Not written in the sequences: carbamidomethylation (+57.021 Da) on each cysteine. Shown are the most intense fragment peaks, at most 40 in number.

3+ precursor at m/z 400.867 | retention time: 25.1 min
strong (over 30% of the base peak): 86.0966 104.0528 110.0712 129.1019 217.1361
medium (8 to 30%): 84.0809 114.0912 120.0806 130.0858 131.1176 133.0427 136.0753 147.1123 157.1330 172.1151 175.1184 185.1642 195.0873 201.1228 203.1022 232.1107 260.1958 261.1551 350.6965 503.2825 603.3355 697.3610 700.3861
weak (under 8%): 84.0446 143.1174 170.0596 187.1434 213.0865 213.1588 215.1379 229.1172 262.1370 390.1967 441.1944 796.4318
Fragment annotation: 147.1123 y1 +K, 261.1551 y3 +GG, 390.1967 y4 +E, 503.2825 y5 +L, 697.3610 y7 +GH, 796.4318 y8 +V, 129.1019 y1-H2O, 130.0858 y1-NH3, 217.1361 a2, 195.0873 int. GH, 84.0446 immonium E-H2O, 84.0809 immonium K-NH3, 86.0966 immonium L/I, 104.0528 immonium M, 110.0712 immonium H, 133.0427 immonium C(cam)
Candidate: MLCVGHLEGGK (very strong)
Formula: C50H85N15O15S2
Theoretical neutral mass: 1199.5791 Da
Matched intensity: 58%
Cleavages seen: 6 of 10
Protein match: Kallikrein-1 (KLK1, P06870)
Precursor neutral mass: 1199.579 Da
Cleavage: one end was not made by the enzyme

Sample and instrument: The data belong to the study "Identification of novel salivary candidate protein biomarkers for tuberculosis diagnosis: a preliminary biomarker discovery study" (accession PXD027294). Species sampled: Homo sapiens. Recorded for this sample: material: saliva. The proteins were cleaved with trypsin. Fragment spectra were generated by HCD and measured on Q Exactive.